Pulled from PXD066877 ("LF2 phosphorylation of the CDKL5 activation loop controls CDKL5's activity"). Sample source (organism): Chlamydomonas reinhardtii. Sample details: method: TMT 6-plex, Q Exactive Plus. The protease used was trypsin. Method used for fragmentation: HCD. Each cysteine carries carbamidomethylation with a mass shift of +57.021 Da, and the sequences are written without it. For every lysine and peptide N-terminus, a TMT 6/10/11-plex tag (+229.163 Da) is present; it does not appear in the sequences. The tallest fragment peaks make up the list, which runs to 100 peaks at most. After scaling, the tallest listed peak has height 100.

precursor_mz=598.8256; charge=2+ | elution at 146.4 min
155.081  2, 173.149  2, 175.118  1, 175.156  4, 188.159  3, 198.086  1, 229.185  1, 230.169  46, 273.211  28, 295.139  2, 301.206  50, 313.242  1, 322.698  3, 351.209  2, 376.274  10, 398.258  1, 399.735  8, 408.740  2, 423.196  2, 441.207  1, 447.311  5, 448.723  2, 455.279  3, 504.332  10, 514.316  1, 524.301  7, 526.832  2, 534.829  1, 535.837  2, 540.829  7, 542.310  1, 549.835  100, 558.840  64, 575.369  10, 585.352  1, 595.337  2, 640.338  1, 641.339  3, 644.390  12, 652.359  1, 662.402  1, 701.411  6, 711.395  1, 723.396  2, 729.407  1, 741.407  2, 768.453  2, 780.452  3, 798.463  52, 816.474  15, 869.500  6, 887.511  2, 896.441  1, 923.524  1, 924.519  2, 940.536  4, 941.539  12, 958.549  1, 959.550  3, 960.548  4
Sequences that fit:
1. APGS[+79.9663]AGAK | 0.99
Modifications: phosphorylation on S4
Precursor mass error: -0.1 ppm
Neutral mass: 1195.637 Da
Marked peaks: {"376.274": "y1", "447.311": "y2", "504.332": "y3", "575.369": "y4", "896.441": "y7", "448.723": "y7²⁺", "301.206": "b1", "398.258": "b2", "455.279": "b3", "644.390": "y5-H3PO4", "322.698": "y5-H3PO4²⁺", "701.411": "y6-H3PO4", "351.209": "y6-H3PO4²⁺", "798.463": "y7-H3PO4", "399.735": "y7-H3PO4²⁺", "524.301": "b4-H3PO4", "595.337": "b5-H3PO4", "652.359": "b6-H3PO4", "723.396": "b7-H3PO4", "273.211": "a1", "549.835": "precursor-H3PO4²⁺", "155.081": "int(PG)", "230.169": "intact tag"}